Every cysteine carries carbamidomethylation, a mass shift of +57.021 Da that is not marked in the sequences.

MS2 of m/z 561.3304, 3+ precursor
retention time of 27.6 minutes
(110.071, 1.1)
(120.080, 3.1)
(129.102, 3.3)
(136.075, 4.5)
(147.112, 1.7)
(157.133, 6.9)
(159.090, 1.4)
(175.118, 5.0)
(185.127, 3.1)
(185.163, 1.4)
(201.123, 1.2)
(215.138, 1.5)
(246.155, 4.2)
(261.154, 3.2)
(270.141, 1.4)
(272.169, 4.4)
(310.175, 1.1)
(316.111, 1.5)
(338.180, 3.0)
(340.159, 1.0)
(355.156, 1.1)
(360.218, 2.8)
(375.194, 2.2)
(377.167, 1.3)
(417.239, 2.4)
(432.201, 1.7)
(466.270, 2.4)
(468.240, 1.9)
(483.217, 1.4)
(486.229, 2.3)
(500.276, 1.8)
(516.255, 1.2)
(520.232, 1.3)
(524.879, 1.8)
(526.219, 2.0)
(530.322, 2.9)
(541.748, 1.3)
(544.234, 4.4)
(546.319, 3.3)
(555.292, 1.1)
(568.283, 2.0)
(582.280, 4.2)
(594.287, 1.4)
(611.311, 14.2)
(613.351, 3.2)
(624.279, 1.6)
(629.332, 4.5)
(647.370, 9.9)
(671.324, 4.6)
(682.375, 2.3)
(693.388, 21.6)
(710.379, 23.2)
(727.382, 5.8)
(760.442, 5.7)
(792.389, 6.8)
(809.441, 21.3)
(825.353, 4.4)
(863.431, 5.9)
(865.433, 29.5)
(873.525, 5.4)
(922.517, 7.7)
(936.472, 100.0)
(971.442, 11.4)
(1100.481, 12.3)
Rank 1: KPEQQVVLLTSVVNK
Match probability: 0.99
Modified residues: none
Cleavages seen: 9 of 14
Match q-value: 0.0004
From protein: CCAAT-binding factor domain-containing protein (PPAR00522_LOCUS20673, A0A7S0VLX7)
Residues: 225-239
Explained peaks: 147.112 y1, 261.154 y2, 360.218 y3, 546.319 y5, 647.370 y6, 760.442 y7, 873.525 y8, 611.311 b5, 710.379 b6, 809.441 b7, 922.517 b8, 129.102 y1-H2O, 594.287 b5-NH3, 355.156 internal PEQ, 483.217 internal PEQQ, 582.280 internal PEQQV

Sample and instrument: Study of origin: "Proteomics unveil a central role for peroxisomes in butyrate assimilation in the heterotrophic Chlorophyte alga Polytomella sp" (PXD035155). Source organism: Polytomella sp. SAG 198.80. The study asks which metabolic pathways let the non-photosynthetic green alga Polytomella sp. assimilate butyrate, a volatile fatty acid found in dark fermentation effluents. Cells were grown on acetate or butyrate at 1 gC/L, sampled in exponential phase and compared by label-free quantitative proteomics, with three biological replicates per carbon source. The peptides result from digestion with trypsin. The mass spectrometer used for acquisition was Q Exactive HF.